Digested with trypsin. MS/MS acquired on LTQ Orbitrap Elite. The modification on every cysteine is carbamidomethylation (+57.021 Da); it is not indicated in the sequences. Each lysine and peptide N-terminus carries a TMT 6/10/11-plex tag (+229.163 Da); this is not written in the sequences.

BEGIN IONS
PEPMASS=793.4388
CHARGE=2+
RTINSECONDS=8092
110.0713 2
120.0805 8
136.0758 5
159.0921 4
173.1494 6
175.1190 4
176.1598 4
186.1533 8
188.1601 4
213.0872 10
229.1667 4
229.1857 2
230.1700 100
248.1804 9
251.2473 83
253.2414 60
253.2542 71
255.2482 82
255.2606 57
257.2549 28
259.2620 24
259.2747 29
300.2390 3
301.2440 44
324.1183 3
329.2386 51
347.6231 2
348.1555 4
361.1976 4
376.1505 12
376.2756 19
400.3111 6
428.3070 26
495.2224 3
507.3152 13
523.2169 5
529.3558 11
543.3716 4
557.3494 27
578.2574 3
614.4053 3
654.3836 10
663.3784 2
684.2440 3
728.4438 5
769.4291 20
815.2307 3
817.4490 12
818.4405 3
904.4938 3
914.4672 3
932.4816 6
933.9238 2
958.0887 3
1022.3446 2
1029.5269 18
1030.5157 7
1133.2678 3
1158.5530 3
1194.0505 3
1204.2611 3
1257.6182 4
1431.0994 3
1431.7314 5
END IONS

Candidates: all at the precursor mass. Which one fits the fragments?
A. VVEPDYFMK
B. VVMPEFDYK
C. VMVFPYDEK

A
Tally of matched b and y ions: 9 for A, 5 for B and 3 for C.

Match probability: 0.99
Assignments:
376.2756,y1
507.3152,y2
654.3836,y3
817.4490,y4
1029.5269,y6
329.2386,b1
428.3070,b2
557.3494,b3
769.4291,b5
301.2440,a1
400.3111,a2
529.3558,a3
376.1505,int(PDY)
523.2169,int(PDYF)
120.0805,imm F
136.0758,imm Y
230.1700,intact tag